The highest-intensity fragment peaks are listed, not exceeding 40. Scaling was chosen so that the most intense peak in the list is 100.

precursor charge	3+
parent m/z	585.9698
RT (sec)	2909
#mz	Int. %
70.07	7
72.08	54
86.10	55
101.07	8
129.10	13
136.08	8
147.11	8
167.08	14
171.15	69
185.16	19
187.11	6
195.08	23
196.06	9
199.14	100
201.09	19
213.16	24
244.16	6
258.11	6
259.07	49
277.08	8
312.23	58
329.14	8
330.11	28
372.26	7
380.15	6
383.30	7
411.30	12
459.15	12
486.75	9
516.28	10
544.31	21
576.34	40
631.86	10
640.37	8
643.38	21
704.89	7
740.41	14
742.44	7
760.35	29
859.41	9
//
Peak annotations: 147.11 is y1+ +K | 244.16 is y2+ +P | 372.26 is y3+ +K | 544.31 is y5+ +GD | 643.38 is y6+ +V | 742.44 is y7+ +V | 576.34 is y12++ | 640.37 is y13++ +Q | 704.89 is y14++ +E | 740.41 is y15++ +A | 277.08 is b2+ +EM(ox) | 129.10 is y1-H2O+ | 631.86 is y13-NH3++ | 259.07 is b2-H2O+ | 330.11 is b3-H2O+ | 459.15 is b4-H2O+ | 171.15 is VV-CO internal | 199.14 is VV internal | 201.09 is AE internal | 258.11 is EQ internal | 329.14 is AEQ internal | 70.07 is imm(P) | 72.08 is imm(V) | 86.10 is imm(L/I) | 101.07 is imm(Q)
ID: EM(ox)AEQPGALAVVGDKPK (99%)
Modifications: oxidation on M2
Mass error: +0.2 ppm
Protein's organism: Cryptococcus neoformans
Measured neutral mass: 1754.888 Da
Order taken from the database: E1-M2, P6-A10, G13-D14

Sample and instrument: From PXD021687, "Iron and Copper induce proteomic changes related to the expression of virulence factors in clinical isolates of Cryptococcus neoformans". In terms of species, the sample is from Cryptococcus neoformans VNI. Recorded for this sample: strain: clinical isolate 2807 (VNI); material: cytoplasmic protein extract of yeast cells; medium: minimal medium. Protease: trypsin. Mass spectrometer used: Q Exactive HF.